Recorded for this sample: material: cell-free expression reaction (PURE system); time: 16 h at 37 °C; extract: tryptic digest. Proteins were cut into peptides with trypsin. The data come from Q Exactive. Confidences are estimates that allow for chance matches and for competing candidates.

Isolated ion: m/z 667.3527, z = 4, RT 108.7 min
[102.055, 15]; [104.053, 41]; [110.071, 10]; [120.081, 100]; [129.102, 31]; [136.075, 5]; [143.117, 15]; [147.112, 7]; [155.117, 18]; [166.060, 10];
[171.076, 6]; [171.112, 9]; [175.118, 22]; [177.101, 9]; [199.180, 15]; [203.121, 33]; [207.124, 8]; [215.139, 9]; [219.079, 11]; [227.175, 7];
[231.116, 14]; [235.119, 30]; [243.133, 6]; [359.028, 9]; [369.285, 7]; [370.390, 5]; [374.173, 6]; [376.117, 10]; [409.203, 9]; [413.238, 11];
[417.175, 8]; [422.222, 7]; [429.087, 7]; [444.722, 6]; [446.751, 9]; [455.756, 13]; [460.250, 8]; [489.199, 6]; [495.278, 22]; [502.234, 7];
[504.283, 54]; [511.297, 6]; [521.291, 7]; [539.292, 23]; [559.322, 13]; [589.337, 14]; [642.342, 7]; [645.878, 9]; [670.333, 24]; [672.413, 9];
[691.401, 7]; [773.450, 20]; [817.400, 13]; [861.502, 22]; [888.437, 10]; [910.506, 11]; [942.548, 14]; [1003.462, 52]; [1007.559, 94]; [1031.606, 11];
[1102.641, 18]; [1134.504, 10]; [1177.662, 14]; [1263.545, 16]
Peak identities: 102.055 -> a(1)+, 104.053 -> imm M, 110.071 -> imm H, 120.081 -> imm F, 143.117 -> IG-CO internal, 171.112 -> IG internal, 175.118 -> y(1)+, 199.180 -> LI-CO internal, 207.124 -> PH-CO internal, 215.139 -> TI internal, 227.175 -> LI internal, 235.119 -> PH internal, 243.133 -> EL internal, 374.173 -> MEL internal, 376.117 -> DME internal, 409.203 -> b(7)++, 413.238 -> ELIG internal, 444.722 -> b(8)++, 446.751 -> y(8)-H2O++, 455.756 -> y(8)++, 460.250 -> y(4)+, 489.199 -> DMEL internal, 495.278 -> y(9)-H2O++, 502.234 -> b(9)++, 504.283 -> y(9)++, 511.297 -> a(5)+, 539.292 -> b(5)+, 559.322 -> y(5)+, 589.337 -> y(11)++, 645.878 -> y(12)++, 670.333 -> b(6)+, 773.450 -> y(7)+, 817.400 -> b(7)+, 888.437 -> b(8)+, 910.506 -> y(8)+, 1003.462 -> b(9)+, 1007.559 -> y(9)+, 1102.641 -> y(10)-H2O+, 1134.504 -> b(10)+, 1177.662 -> y(11)+, 1263.545 -> b(11)+
Call: ERPGVMFADMELIGIPHTIVLGDR (confidence 99%)
Modified residues: none | Chemical formula: C118H192N32O34S2 | Share of listed intensity explained: 75% | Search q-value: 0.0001 | Protein match: Proline--tRNA ligase (proS, Q8X8W2) | Residues: 514-537 | Measured neutral mass: 2665.382 Da
Probable second peptide in the scan: VMAGLGIAVVSTSK (2+), giving 147.112 -> y(1)+, 231.116 -> b(2)+, 422.222 -> y(4)+, 521.291 -> y(5)+, 691.401 -> y(7)+, 861.502 -> y(9)+, 1031.606 -> y(11)+